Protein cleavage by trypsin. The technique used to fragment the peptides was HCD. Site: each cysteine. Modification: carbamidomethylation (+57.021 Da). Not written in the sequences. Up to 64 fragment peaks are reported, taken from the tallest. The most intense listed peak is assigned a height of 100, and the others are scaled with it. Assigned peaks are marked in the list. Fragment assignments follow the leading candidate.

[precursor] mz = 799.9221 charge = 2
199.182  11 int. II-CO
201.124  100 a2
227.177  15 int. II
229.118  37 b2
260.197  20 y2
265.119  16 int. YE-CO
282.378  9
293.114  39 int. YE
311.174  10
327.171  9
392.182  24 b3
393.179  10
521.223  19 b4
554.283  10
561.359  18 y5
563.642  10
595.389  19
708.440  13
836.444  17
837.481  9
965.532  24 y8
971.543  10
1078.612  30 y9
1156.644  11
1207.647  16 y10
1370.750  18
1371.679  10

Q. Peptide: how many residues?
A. 13 residues.

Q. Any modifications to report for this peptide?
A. No, nothing to report.

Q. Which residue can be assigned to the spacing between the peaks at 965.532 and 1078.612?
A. A gap of 113.080 fits leucine or isoleucine (L/I), residue mass 113.084.

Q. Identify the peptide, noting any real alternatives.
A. DIYELEQFTSIIK
Est. probability: 99%